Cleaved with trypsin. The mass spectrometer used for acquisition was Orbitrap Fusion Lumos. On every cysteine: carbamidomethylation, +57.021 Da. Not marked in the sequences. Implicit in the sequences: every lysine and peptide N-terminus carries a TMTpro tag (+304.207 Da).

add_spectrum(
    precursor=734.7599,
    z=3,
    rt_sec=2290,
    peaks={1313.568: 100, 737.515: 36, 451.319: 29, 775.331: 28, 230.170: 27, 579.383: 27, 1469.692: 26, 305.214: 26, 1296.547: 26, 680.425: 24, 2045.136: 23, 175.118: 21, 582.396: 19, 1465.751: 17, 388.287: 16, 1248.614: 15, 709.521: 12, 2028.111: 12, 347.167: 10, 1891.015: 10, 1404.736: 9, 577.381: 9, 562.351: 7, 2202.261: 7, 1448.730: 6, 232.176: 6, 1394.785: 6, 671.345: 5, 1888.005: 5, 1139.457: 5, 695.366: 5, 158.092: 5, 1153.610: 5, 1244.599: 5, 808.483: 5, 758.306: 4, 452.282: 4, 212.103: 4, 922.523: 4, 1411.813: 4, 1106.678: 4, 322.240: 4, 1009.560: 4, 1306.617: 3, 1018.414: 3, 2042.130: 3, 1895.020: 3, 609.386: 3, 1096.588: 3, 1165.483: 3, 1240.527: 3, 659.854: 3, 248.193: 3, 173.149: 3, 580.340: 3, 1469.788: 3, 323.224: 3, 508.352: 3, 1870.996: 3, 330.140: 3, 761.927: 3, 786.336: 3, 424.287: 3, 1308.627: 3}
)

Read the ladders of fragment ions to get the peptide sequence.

The precursor sits at m/z 734.7599 with charge 3+, so the neutral mass is 2201.258 Da.

The y series goes from the C-terminus, and its starting value is water plus a proton (19.018):
y1 451.319: +432.301 = K(+304.21)
y2 579.383: +128.064 = Q
y3 680.425: +101.042 = T
y4 808.483: +128.058 = Q
y5 922.523: +114.040 = N
y6 1009.560: +87.037 = S
y7 1096.588: +87.028 = S
y8 1153.610: +57.022 = G
y? 1465.751: +312.141 = an unassigned stretch
Spacing between the final y ion and MH+: 736.51 = K(+304.21) with the terminal +304.21

Starting from a proton (1.007), the b series reads from the N-terminus:
b1 737.515: +736.508 = K(+304.21) with the terminal +304.21
b? 1106.678: +369.163 = an unassigned stretch
b? 1394.785: +288.107 = maybe C(+57.02) + Q; order not shown

These steps get as far as K<312.141>GSSNQTQK, leaving the gaps open.

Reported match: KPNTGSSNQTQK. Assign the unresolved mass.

- PNT: calculated 312.143, observed 312.141
The whole peptide comes to 2201.259 Da, against 2201.258 measured.

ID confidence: almost certain, 99%
Assignments: whole tag = 305.21, int(SNQ) = 330.14, y(1) = 451.32, y(2)-NH3 = 562.35, y(2) = 579.38, y(3) = 680.43, a(1) = 709.52, b(1) = 737.52, b(9)(2+) = 761.93, y(4) = 808.48, y(5) = 922.52, y(6) = 1009.56, y(7) = 1096.59, b(5) = 1106.68, y(8) = 1153.61, b(8) = 1394.79, y(11)-NH3 = 1448.73, y(11) = 1465.75, prec = 2202.26
Probably mixed in: FQDNNAEGDR [z=2] - y(1) = 175.12, y(3) = 347.17, b(2) = 580.34, b(3) = 695.37, y(7) = 775.33, y(9) = 1018.41